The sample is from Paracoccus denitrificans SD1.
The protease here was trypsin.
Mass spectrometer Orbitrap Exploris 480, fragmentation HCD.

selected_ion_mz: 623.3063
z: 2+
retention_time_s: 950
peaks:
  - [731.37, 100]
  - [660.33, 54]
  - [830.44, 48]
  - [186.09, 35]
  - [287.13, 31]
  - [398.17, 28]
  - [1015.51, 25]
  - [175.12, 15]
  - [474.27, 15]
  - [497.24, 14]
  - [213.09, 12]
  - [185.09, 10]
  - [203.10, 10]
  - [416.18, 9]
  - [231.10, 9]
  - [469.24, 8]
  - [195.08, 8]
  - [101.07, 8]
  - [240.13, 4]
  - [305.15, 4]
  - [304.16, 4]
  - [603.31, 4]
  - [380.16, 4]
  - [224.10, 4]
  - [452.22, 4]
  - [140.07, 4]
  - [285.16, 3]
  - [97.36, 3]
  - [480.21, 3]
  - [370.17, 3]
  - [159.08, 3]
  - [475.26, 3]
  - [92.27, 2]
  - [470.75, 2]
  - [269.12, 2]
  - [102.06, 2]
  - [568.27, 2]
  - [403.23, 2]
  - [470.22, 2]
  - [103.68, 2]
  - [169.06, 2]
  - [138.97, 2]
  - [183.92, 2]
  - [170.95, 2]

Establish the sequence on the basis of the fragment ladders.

Precursor (2+) at m/z 623.3063: neutral mass 1244.598 Da.

From a start of water plus a proton (19.018), the y ions read from the C-terminal end:
y1 175.12: +156.10 = R
y2 304.16: +129.04 = E
y3 403.23: +99.07 = V
y4 474.27: +71.04 = A
y5 603.31: +129.04 = E
y6 660.33: +57.02 = G
y7 731.37: +71.04 = A
y8 830.44: +99.07 = V
y10 1015.51: +185.07 = a gap, perhaps A + N, or G + Q
What is left from the last y ion to MH+: 230.10 = a gap, perhaps E + T, or M + V

From a start of one proton (1.007), the b ions read from the N-terminal end:
b2 231.10: +230.09 = a gap, perhaps E + T, or M + V
b4 416.18: +185.08 = a gap, perhaps A + N, or G + Q

These steps get as far as [230.09][185.08]VAGEAVER, leaving the gaps open.

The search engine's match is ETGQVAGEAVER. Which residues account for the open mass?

ET accounts for the 230.09 gap (calc. 230.090).
GQ accounts for the 185.08 gap (calc. 185.080).
Calculated mass 1244.600 Da; observed 1244.598 Da.

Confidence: confident, 99%
Ions assigned: 101.07 (immonium Q); 102.06 (a1+); 159.08 (TG internal); 175.12 (y1+); 186.09 (GQ internal); 203.10 (a2+); 213.09 (b2-H2O+); 231.10 (b2+); 285.16 (GQV internal); 287.13 (y2-NH3+); 304.16 (y2+); 398.17 (b4-H2O+); 403.23 (y3+); 416.18 (b4+); 470.75 (y9-H2O++); 474.27 (y4+); 497.24 (b5-H2O+); 568.27 (b6-H2O+); 603.31 (y5+); 660.33 (y6+); 731.37 (y7+); 830.44 (y8+); 1015.51 (y10+)